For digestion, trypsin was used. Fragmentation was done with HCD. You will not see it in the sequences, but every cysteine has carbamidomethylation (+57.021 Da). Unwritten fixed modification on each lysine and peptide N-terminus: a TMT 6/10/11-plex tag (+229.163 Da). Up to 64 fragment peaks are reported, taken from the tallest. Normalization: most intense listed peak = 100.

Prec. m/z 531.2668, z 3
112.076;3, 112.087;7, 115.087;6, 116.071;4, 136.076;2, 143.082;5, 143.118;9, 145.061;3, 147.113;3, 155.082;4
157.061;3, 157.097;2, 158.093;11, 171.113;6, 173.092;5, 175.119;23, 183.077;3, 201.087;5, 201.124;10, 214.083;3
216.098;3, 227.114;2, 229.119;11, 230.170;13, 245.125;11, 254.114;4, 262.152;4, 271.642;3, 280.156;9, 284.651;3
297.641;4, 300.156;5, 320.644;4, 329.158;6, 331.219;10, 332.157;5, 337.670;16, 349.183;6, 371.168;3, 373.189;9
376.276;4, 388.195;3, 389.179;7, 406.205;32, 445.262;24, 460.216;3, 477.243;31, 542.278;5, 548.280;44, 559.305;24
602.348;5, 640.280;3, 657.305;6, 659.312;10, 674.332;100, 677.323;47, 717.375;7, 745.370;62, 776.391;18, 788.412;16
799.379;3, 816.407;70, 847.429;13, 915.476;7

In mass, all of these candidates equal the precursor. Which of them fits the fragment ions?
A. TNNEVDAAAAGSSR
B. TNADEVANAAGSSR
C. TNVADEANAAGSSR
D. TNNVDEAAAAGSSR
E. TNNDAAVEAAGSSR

E. The b and y ions that match come to 9 for A, 8 for B, 8 for C, 9 for D and 16 for E.

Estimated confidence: 99%
Labelled peaks: imm. R-NH3 112.087, int AA-CO 115.087, int AA 143.082, int AV-CO 143.118, int GS 145.061, y1-NH3 158.093, int AV 171.113, int EA-CO 173.092, y1 175.119, int EA-H2O 183.077, int EA 201.087, int VE-CO 201.124, int AGS 216.098, int VE 229.119, cleaved tag 230.170, y2-NH3 245.125, y2 262.152, int AVE 300.156, b1 331.219, y3-NH3 332.157, y3 349.183, y4-H2O 388.195, y4-NH3 389.179, y4 406.205, b2 445.262, y5-NH3 460.216, y5 477.243, b3-NH3 542.278, y6 548.280, b3 559.305, b4-NH3 657.305, y7-H2O 659.312, b4 674.332, y7 677.323, a5 717.375, b5 745.370, y8 776.391, a6 788.412, b6-NH3 799.379, b6 816.407, y9 847.429, b7 915.476